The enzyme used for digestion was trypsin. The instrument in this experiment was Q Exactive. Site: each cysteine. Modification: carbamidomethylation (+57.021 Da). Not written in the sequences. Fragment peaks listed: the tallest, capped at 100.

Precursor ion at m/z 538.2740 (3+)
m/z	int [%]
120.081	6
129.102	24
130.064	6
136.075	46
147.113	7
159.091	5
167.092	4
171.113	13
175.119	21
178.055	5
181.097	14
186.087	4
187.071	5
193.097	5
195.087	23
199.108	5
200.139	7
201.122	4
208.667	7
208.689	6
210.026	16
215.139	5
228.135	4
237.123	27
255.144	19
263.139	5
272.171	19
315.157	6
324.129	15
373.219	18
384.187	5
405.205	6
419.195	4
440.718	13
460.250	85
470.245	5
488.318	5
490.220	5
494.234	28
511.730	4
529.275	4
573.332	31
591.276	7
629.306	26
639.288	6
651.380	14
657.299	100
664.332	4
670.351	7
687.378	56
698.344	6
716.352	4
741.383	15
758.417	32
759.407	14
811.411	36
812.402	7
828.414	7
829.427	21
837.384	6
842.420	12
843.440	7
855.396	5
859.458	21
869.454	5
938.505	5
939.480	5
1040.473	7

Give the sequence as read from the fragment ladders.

Precursor neutral mass is 1611.800 Da (m/z 538.2740, charge state 3+).

y series, C-terminal residue first, counted from water plus a proton (19.018):
y1 175.119: +156.101 = R
y2 272.171: +97.052 = P
y3 373.219: +101.048 = T
y4 460.250: +87.031 = S
y5 573.332: +113.082 = L/I
y6 687.378: +114.046 = N
y7 758.417: +71.039 = A
y8 859.458: +101.041 = T
Mass difference, last y ion to MH+: 753.35 = an unresolved gap

The b series goes from the N-terminus, and its starting value is a proton (1.007):
b2 195.087: +194.080 = perhaps G + H (order unknown)
b3 324.129: +129.042 = E
b5 494.234: +170.105 = perhaps A + V, or G + L/I (order unknown)
b6 657.299: +163.065 = Y
b8 855.396: +198.097 = perhaps P + T (order unknown)
b10 1040.473: +185.077 = perhaps A + N, or G + Q (order unknown)

b 657.299 plus y 859.458 differs from the neutral mass plus two protons by 97.06 = P

What the steps support is <194.080>E<170.105>YPTANLSTPR; they leave the rest open. L = Leu or Ile.

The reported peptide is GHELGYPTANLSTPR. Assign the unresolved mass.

194.080 = GH (calculated 194.080)
170.105 = LG (calculated 170.106)
Calculated mass 1611.801 Da; observed 1611.800 Da.

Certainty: 0.99
Fragment ions: b6 657.299 | y4 460.250 | y6 687.378 | immonium Y 136.075 | y7 758.417 | y5 573.332 | b5 494.234 | a6 629.306 | b2 195.087 | y1 175.119 | y8 859.458 | y2 272.171 | y2-NH3 255.144 | y3 373.219 | b3 324.129 | y7-NH3 741.383 | int. PT-H2O 181.097 | int. LG 171.113 | int. NL-CO 200.139 | y6-NH3 670.351 | b10 1040.473 | b8-H2O 837.384 | b6-H2O 639.288 | int. PT 199.108 | y9-NH3 939.480 | b8 855.396 | int. PTAN 384.187 | y9-H2O 938.505 | y9-NH3++ 470.245 | int. AN 186.087 | b8-H2O++ 419.195 | a2 167.092 | b10-H2O++ 511.730 | int. LS 201.122 | int. NL 228.135